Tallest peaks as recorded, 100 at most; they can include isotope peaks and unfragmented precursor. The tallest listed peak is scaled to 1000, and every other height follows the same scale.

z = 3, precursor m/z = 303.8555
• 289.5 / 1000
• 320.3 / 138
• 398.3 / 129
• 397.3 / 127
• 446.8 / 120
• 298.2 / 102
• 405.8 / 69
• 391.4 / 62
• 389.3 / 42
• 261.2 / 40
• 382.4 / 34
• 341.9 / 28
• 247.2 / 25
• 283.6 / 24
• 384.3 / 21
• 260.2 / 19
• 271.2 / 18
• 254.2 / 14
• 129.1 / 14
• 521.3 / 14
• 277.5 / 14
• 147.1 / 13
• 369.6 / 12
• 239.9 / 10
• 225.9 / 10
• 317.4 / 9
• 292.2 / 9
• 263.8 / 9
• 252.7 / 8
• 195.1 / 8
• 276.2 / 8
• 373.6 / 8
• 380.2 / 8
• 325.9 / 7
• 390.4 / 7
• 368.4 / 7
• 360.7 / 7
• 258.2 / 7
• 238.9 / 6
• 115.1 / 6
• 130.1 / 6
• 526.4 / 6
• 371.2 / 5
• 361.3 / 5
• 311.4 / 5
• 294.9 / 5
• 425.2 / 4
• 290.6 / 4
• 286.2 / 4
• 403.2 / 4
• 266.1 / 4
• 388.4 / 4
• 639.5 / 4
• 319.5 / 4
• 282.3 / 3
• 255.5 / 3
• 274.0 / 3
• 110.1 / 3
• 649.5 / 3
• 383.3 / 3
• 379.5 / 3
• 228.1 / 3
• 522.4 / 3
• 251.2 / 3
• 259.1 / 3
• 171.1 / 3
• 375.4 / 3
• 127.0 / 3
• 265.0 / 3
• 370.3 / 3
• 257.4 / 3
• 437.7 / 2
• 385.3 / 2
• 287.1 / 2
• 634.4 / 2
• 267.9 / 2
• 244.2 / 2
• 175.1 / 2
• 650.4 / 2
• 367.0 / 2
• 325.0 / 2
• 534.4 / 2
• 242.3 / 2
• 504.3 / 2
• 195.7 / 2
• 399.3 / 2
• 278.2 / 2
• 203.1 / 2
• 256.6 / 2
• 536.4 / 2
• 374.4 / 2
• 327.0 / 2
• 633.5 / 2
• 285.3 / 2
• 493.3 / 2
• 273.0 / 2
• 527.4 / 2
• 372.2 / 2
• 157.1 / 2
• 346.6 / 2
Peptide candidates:
* (carb)-VKIHEIK, probability 0.50
* VK(carb)IHEIK, probability 0.40
Same sequence; the site is what is uncertain.
Protein: Trigger factor (tig, P80698) | Organism: Bacillus subtilis
Assigned peaks for the first candidate: 389.3 [y(3)], 320.3 [y(5)^2], 261.2 [b(4)^2], 382.4 [b(6)^2], 298.2 [p-H2O^3], 390.4 [y(3)+i]

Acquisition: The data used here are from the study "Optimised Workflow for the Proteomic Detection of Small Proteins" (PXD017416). This one is from Bacillus subtilis subsp. subtilis str. 168. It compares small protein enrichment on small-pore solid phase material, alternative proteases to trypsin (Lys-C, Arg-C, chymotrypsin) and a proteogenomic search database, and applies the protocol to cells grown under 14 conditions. Sample details: strain: 168 trp+; material: cells; extract: Lys-C digest; method: LTQ Orbitrap Elite, CID. The proteins were cleaved with trypsin. MS2 fragmentation method: CID. Expect fragment mass errors of up to 0.5 m/z.